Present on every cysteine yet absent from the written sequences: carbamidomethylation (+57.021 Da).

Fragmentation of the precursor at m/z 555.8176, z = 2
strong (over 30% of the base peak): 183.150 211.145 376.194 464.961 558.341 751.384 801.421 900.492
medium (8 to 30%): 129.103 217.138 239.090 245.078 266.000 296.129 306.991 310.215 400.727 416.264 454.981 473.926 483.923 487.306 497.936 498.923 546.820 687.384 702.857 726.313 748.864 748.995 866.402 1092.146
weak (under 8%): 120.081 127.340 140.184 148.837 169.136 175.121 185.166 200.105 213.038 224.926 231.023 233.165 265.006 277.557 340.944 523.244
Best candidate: PLVNQ(+0.98)AAAGLR, 98%
PTMs: deamidation on Q5 | Formula: C48H83N15O15 | Theoretical neutral mass: 1109.6193 Da | Error: +1.2 ppm | Share of listed intensity explained: 48% | Bonds covered: 7 of 10 | Neutral mass: 1109.621 Da | Residues whose order the peaks leave open: P1-L2, A8-L10
Assigned peaks: 175.121 y1 | 416.264 y4 | 487.306 y5 | 558.341 y6 | 687.384 y7 | 801.421 y8 | 900.492 y9 | 211.145 b2 | 310.215 b3 | 183.150 a2 | 546.820 prec-H2O^2 | 200.105 internal-AAG

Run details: The biological material was derived from Homo sapiens. How were the ions fragmented? By HCD.